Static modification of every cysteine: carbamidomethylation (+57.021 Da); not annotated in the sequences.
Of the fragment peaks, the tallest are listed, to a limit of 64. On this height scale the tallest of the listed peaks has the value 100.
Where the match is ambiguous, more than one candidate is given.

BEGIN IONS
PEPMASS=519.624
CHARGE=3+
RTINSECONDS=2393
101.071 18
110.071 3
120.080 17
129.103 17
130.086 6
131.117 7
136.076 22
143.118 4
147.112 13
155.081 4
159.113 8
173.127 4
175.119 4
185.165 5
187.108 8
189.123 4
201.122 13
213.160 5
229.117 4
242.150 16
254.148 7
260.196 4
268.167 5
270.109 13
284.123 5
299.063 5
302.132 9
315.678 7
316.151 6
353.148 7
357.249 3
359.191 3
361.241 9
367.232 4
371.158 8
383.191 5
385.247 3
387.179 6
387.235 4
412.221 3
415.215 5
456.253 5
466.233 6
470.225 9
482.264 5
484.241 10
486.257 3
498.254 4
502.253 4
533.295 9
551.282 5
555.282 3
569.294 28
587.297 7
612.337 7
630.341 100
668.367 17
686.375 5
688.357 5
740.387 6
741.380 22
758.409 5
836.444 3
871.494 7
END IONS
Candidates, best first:
1) VSDIATVLQPGDTLK, probability 0.99
Modified residues: none | Chemical formula: C68H117N17O24 | Theoretical neutral mass: 1555.8457 Da | Explained intensity: 72% | Precursor neutral mass: 1555.850 Da
Fragment ions: 101.071 = imm. Q | 129.103 = y1-H2O | 130.086 = y1-NH3 | 147.112 = y1 | 155.081 = internal-PG | 159.113 = a2 | 173.127 = internal-TV-CO | 185.165 = internal-VL-CO | 187.108 = b2 | 201.122 = internal-TV | 213.160 = internal-VL | 229.117 = internal-DI | 242.150 = internal-LQ | 260.196 = y2 | 270.109 = internal-PGD | 284.123 = b3-H2O | 302.132 = b3 | 315.678 = y6 2+ | 316.151 = internal-SDI | 361.241 = y3 | 371.158 = internal-PGDT | 385.247 = internal-IATV | 415.215 = b4 | 484.241 = internal-PGDTL | 486.257 = b5 | 533.295 = y5 | 569.294 = b6-H2O | 587.297 = b6 | 612.337 = y6-H2O | 630.341 = y6 | 668.367 = b7-H2O | 686.375 = b7 | 740.387 = y7-H2O | 741.380 = y7-NH3 | 758.409 = y7 | 871.494 = y8

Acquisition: This one is from Arabidopsis thaliana. The sample: strain: Col-0; material: seedling nuclei; time: 15-day-old seedlings; medium: MS medium with 1% sucrose; extract: nuclear protein extract. Digested with trypsin. MS instrument: Q Exactive Plus.